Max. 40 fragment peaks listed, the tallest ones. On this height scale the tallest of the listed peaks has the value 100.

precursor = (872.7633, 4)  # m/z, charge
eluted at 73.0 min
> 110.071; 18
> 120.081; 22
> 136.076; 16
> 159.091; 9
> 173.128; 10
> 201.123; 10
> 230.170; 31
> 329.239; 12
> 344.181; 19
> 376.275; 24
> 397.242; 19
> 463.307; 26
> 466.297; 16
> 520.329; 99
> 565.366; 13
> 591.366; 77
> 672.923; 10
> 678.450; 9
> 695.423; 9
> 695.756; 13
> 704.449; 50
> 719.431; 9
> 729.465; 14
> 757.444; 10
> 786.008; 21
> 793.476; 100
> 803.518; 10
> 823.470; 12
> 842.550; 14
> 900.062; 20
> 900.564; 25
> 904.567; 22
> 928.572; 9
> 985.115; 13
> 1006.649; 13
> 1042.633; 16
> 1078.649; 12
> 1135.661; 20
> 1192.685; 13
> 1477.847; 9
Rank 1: [+229.1629]-VHVIDPPK[+229.1629]IILDGLDADNTVTVIAGSK[+229.1629], 0.99
Formula: C149[13C]12H270N35[15N]3O46
Calculated monoisotopic mass: 3487.0270 Da
Precursor mass error: -0.8 ppm
Matched intensity: 86%
Bond coverage: 22 of 26
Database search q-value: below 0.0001
Protein: Myosin-binding protein C, slow-type (Mybpc1, A0A571BEN1)
Measured neutral mass: 3487.024 Da
Assignments:
> 110.071; 18 <imm(H)>
> 120.081; 22 <unknown>
> 136.076; 16 <unknown>
> 159.091; 9 <unknown>
> 173.128; 10 <int(TV-CO)>
> 201.123; 10 <int(TV)>
> 230.170; 31 <tag ion>
> 329.239; 12 <b1+>
> 344.181; 19 <unknown>
> 376.275; 24 <y1+>
> 397.242; 19 <b5++>
> 463.307; 26 <y2+>
> 466.297; 16 <b2+>
> 520.329; 99 <y3+>
> 565.366; 13 <b3+>
> 591.366; 77 <y4+>
> 672.923; 10 <b8++>
> 678.450; 9 <b4+>
> 695.423; 9 <b15+++>
> 695.756; 13 <b15+++ iso1>
> 704.449; 50 <y5+>
> 719.431; 9 <unknown>
> 729.465; 14 <b9++>
> 757.444; 10 <b17+++>
> 786.008; 21 <b10++>
> 793.476; 100 <b5+>
> 803.518; 10 <y6+>
> 823.470; 12 <unknown>
> 842.550; 14 <b11++>
> 900.062; 20 <b12++>
> 900.564; 25 <b12++ iso1>
> 904.567; 22 <y7+>
> 928.572; 9 <b13++>
> 985.115; 13 <b14++>
> 1006.649; 13 <unknown>
> 1042.633; 16 <b15++>
> 1078.649; 12 <unknown>
> 1135.661; 20 <b17++>
> 1192.685; 13 <b18++>
> 1477.847; 9 <unknown>

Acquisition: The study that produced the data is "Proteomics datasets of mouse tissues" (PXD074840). The biological material was derived from Mus musculus. The digesting enzyme was trypsin. Recorded with HCD fragmentation (instrument: Orbitrap Exploris 240).